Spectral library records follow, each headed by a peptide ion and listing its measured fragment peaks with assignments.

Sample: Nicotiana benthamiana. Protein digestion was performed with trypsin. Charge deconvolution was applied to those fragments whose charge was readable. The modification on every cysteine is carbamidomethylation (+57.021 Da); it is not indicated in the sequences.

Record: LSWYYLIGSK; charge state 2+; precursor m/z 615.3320
110.072 14
111.044 7
113.060 13
120.081 47
123.081 49
129.102 32 y1-H2O
130.065 46
130.086 8 y1-NH3
132.081 9
133.086 26
136.076 29 Imm-Y
137.096 8
139.076 9
147.044 8
147.113 37 y1
153.055 6
153.091 9
155.107 11
157.133 7
159.092 100 Imm-W
165.091 8
169.086 9
170.060 24
172.990 10
173.129 19 a2
175.119 14
175.977 6
177.112 6
181.086 6
185.165 11
187.087 10
187.144 8
189.992 6
201.123 21 b2
213.087 7
226.029 7
227.102 9
227.154 7
227.176 7 internal-LI
228.008 8
228.134 13
244.166 9
248.034 11
261.123 7
268.043 14
274.119 7 internal-SW
291.166 15 y3
292.060 11
322.155 8
336.086 15
369.192 20 b3-H2O
389.181 8
404.250 20 y4
440.216 6 internal-YYL
502.267 11
517.335 14 y5
587.319 12
587.357 6
680.398 46 y6
703.188 6
805.385 6
843.462 42 y7
1029.542 31 y8
1116.574 16 y9
P(correct): 99%

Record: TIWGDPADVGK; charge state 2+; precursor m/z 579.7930
101.071 7
102.055 2
110.072 3
120.081 8
129.102 10 y1-H2O
130.065 3
130.086 3 y1-NH3
132.081 2
136.076 4
141.066 1
142.123 3
143.118 3
147.113 5 y1
157.134 5
159.077 6 internal-AD-CO
159.092 34 Imm-W
170.060 5
175.119 3
185.128 2
185.165 2
187.071 4 internal-AD
187.144 100 a2
197.128 1 b2-H2O
201.123 1
204.134 6 y2
215.139 16 b2
226.119 2
227.081 3
244.075 1
244.108 1 internal-WG
258.145 1
270.181 2
284.124 6 internal-DPA
300.153 2
303.203 8 y3
306.112 1
324.098 2
342.108 6
355.197 1
359.135 4 internal-WGD
383.192 5 internal-PADV
418.229 3 y4
440.197 1
555.241 3
556.309 1
568.310 2 y6-H2O
568.346 1
586.320 49 y6
596.247 2
613.330 3
625.226 2
634.279 2
642.252 4
686.346 3
701.347 6 y7
741.321 8
747.364 1
758.368 23 y8
776.394 3
819.425 3
824.357 1
927.421 7 y9-NH3
944.448 49 y9
975.473 3
P(correct): 99%

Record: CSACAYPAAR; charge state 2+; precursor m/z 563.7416
110.072 2
111.056 4
112.087 2 Imm-R-NH3
116.017 3
129.066 9
129.102 6
130.086 2
133.043 42 a1
136.076 4 Imm-Y
139.050 4
147.113 3
157.061 24
158.027 2
158.092 2 y1-NH3
161.038 3
175.053 6
175.119 21 y1
202.064 5
203.048 5
204.080 3 internal-AC-CO
210.087 7
212.103 4
213.174 6
213.187 9
213.194 6
215.048 2
220.075 40 a2
230.059 17 b2-H2O
232.075 9 internal-AC
240.134 2 internal-PAA
246.156 4 y2
248.070 37 b2
283.086 3
284.070 4
301.096 47 b3-H2O
302.080 3
303.112 5 internal-ACA
317.193 4 y3
319.107 41 b3
336.133 8
370.118 3
371.101 3
372.133 4
388.128 5
390.144 3 internal-SACA
395.138 4 internal-CAY
397.219 14 y4-NH3
414.246 99 y4
441.154 3
442.139 2
451.143 3 a4
462.111 3
479.138 3 b4
532.164 2 b5-H2O
550.174 2 b5
560.283 2 y5-NH3
577.309 66 y5
648.346 79 y6
791.352 2 y7-NH3
808.377 100 y7
879.414 94 y8
948.436 3 y9-H2O
966.446 24 y9
1108.465 4
P(correct): 99%